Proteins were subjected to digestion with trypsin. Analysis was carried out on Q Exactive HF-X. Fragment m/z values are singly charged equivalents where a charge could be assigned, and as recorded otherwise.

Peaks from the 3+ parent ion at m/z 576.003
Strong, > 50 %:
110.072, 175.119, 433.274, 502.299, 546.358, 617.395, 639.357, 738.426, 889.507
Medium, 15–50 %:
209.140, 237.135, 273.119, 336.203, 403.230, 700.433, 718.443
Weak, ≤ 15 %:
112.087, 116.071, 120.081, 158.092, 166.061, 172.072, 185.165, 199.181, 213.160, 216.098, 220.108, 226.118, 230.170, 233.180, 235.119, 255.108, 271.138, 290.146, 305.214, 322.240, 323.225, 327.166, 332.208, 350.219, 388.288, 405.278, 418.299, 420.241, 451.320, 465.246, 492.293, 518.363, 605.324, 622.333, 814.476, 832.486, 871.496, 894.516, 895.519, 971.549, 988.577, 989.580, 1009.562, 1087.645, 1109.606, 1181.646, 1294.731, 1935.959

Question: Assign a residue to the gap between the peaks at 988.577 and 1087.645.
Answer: Here the gap is 99.068, a match for valine (V) with its residue mass of 99.068.

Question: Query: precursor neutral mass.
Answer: 1724.987 Da; that is (m/z − 1.00728) times 3.

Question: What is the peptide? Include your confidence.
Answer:
1. [TMTpro]-QIATNGVVHVIDR (99%)

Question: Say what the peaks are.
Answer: y(1) = 175.119 | y(2) = 290.146 | y(3) = 403.230 | y(4) = 502.299 | y(5) = 639.357 | y(6) = 738.426 | y(8) = 894.516 | y(10) = 1109.606 | b(1) = 433.274 | b(2) = 546.358 | b(3) = 617.395 | b(4) = 718.443 | b(5) = 832.486 | b(6) = 889.507 | b(7) = 988.577 | b(8) = 1087.645 | y(1)-NH3 = 158.092 | y(2)-NH3 = 273.119 | y(5)-NH3 = 622.333 | b(4)-H2O = 700.433 | b(5)-H2O = 814.476 | b(6)-H2O = 871.496 | b(7)-NH3 = 971.549 | a(1) = 405.278 | a(2) = 518.363 | internal-NG = 172.072 | internal-VI-CO = 185.165 | internal-VH-CO = 209.140 | internal-VI = 213.160 | internal-TN = 216.098 | internal-VH = 237.135 | internal-NGV = 271.138 | internal-VVH = 336.203 | internal-HVI = 350.219 | internal-HVID = 465.246 | Imm-H = 110.072 | Imm-R-NH3 = 112.087 | cleaved tag = 305.214 | b(7) isotope = 989.580

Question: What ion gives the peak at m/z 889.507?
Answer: The ion b(6) gives the peak at m/z 889.507; it corresponds to the first 6 residues (QIATNG), charge 1+.

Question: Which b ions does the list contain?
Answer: b1, b2, b3, b4, b5, b6, b7 and b8.